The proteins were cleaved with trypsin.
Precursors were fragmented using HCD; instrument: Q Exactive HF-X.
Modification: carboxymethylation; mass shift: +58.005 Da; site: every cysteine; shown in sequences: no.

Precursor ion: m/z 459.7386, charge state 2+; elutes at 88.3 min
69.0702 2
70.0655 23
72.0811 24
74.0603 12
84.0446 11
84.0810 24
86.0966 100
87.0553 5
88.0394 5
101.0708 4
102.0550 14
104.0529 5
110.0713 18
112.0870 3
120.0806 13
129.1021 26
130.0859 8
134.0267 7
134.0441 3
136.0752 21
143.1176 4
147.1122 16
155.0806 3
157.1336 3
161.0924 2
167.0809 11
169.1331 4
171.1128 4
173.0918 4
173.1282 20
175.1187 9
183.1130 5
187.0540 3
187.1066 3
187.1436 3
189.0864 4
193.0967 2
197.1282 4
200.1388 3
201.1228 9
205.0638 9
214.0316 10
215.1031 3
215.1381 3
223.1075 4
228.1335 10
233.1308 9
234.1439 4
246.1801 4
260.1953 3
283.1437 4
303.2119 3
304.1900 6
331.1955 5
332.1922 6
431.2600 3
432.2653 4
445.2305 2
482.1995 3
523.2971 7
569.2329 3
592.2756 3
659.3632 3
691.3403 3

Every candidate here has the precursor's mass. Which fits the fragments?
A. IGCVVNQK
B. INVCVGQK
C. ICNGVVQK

B, namely INVCVGQK. Count the b and y ions that match: 2 for A, 6 for B and 1 for C.

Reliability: 0.99
Fragment ions:
86.0966  L/I immonium
129.1021  y1-H2O
84.0810  K-NH3 immonium
72.0811  V immonium
147.1122  y1
84.0446  Q-NH3 immonium
228.1335  b2
130.0859  y1-NH3
332.1922  y3
87.0553  N immonium
101.0708  Q immonium
691.3403  y6
592.2756  y5
200.1388  a2
431.2600  y4